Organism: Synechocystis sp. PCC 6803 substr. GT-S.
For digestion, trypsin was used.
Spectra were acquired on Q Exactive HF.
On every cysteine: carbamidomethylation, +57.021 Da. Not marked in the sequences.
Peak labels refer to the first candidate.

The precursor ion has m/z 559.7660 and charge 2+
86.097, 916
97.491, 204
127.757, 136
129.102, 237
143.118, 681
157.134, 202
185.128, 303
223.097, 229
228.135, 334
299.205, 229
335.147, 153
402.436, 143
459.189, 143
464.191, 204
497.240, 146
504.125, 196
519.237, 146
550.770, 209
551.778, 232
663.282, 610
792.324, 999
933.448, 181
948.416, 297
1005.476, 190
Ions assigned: y2 = 335.147 | y3 = 464.191 | y5 = 663.282 | y6 = 792.324 | y8 = 948.416 | b3 = 228.135 | a2 = 143.118 | imm L/I = 86.097
Sequences that fit:
1. GLGVEAQECR (very high, 99%)
PTMs: only the fixed ones
Elemental formula: C44H75N15O17S
Calculated mass: 1117.5186 Da
Matched intensity: 57%
Backbone bonds with an ion: 6 of 9
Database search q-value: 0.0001
Protein's organism: Synechocystis sp.
Residues the ladder does not order: G1-L2, A6-Q7, C9-R10